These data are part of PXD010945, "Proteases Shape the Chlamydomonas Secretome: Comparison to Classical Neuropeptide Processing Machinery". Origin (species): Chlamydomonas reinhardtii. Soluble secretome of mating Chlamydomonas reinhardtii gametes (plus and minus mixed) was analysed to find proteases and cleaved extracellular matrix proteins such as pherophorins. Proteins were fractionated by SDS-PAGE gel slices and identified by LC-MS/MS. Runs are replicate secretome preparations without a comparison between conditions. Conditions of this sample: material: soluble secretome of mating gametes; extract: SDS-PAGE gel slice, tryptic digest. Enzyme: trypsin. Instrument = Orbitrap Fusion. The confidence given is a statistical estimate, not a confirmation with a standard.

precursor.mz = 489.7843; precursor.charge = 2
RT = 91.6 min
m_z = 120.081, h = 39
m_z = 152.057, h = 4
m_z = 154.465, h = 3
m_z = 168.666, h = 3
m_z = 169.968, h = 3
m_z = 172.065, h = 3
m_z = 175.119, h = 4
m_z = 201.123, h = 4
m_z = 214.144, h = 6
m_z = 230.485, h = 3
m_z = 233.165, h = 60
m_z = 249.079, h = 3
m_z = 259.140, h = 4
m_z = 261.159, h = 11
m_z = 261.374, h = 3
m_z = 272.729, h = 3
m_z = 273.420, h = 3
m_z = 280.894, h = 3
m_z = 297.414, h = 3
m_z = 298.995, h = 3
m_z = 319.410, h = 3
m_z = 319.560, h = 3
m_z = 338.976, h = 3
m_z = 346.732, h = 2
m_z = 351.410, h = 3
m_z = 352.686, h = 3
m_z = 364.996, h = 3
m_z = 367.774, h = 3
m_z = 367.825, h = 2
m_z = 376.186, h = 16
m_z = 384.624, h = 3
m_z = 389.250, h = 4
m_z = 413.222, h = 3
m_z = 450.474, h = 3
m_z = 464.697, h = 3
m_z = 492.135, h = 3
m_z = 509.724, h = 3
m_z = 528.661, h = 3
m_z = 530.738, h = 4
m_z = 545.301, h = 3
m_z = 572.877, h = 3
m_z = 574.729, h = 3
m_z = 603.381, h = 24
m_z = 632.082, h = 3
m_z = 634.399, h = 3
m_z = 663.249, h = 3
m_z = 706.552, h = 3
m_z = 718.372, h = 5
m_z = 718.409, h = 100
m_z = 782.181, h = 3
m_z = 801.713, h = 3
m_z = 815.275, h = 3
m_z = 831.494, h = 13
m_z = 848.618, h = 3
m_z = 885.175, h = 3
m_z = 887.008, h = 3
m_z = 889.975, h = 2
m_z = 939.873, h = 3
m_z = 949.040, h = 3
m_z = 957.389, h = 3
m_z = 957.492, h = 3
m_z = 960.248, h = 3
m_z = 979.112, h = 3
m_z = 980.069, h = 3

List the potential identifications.
FLDITLTR (prob. 99%)

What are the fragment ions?
y1 +R 175.119; y3 +LT 389.250; y5 +IT 603.381; y6 +D 718.409; y7 +L 831.494; b2 +FL 261.159; b3 +D 376.186; y2-NH3 259.140; a2 233.165; Imm-F 120.081

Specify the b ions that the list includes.
b2 and b3.